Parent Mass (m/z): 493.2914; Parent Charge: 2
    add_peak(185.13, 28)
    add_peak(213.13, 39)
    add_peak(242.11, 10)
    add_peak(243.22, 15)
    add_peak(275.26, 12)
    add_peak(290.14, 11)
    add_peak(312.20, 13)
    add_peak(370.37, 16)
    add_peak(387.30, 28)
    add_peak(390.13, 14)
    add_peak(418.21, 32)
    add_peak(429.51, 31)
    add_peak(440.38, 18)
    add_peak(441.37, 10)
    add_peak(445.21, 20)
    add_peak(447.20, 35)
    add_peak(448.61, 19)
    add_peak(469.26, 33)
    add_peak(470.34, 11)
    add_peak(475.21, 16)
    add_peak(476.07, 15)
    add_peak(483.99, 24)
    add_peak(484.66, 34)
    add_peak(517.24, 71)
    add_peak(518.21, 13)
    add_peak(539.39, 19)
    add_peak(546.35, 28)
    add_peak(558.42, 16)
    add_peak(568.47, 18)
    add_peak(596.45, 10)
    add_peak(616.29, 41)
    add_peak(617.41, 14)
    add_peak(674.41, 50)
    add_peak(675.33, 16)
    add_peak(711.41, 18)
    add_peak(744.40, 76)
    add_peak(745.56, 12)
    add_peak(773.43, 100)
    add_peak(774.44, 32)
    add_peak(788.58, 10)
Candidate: VLVQVGDQK (very high)
Molecular formula: C43H76N12O14
Monoisotopic mass: 984.5604 Da
Precursor error: +8.0 ppm
Backbone bonds with an ion: 6 of 8
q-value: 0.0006
Observed mass: 984.568 Da
Fragment annotation:
* 185.13 = a2
* 213.13 = b2
* 275.26 = y2
* 312.20 = b3
* 387.30 = y7++
* 390.13 = y3
* 440.38 = b4
* 447.20 = y4
* 484.66 = p-H2O++
* 539.39 = b5
* 546.35 = y5
* 596.45 = b6
* 674.41 = y6
* 675.33 = y6 isotope
* 711.41 = b7
* 773.43 = y7
* 774.44 = y7 isotope

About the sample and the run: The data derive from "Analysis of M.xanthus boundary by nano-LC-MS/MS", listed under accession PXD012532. Taxonomy: Myxococcus xanthus DK 1622. Recorded for this sample: strain: DK1622; material: colony cells from interaction zone; medium: CTT agar (1.5%); pairing: wild type with wild type (non-boundary); genotype: wild type. The digestion used trypsin. Precursors were fragmented using CID; instrument: LTQ Orbitrap Velos. Expect fragment mass errors of up to 0.5 m/z.